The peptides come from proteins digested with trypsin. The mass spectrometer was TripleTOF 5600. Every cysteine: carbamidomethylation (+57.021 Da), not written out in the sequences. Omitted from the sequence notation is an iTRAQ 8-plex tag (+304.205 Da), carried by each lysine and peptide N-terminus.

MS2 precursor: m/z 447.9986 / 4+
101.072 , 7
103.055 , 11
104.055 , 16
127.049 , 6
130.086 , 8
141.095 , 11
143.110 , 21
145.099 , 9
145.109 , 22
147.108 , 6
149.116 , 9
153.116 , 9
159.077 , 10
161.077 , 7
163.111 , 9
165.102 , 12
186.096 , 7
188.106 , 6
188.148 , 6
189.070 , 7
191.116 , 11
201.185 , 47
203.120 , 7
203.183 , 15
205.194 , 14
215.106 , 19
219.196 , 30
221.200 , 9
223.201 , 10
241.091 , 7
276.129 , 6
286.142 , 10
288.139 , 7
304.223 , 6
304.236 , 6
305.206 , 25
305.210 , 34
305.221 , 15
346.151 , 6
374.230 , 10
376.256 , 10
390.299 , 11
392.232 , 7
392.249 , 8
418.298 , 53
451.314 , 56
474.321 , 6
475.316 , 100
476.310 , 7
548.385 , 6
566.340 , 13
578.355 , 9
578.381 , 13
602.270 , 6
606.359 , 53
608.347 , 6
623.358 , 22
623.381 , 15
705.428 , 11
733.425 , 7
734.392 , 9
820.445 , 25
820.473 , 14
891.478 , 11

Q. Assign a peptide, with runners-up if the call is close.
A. LGMVDAFQGDK
Estimated confidence: 0.99

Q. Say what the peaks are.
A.
y1 +K 451.314
y2 +D 566.340
y3 +G 623.358
b1 +L 418.298
b2 +G 475.316
b3 +M 606.359
b4 +V 705.428
b5 +D 820.445
b6 +A 891.478
y4-H2O 733.425
y4-NH3 734.392
a1 390.299
a3 578.355
imm M 104.055
whole tag 305.210

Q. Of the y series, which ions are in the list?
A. y1, y2 and y3.

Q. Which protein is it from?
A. Serpin domain-containing protein (SERPINB9, A0ABI7XTT4), residues 359 to 369.

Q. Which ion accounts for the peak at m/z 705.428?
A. You are looking at b4 at m/z 705.428, which corresponds to the first 4 residues (LGMV), charge 1+.

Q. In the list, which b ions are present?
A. b1, b2, b3, b4, b5 and b6.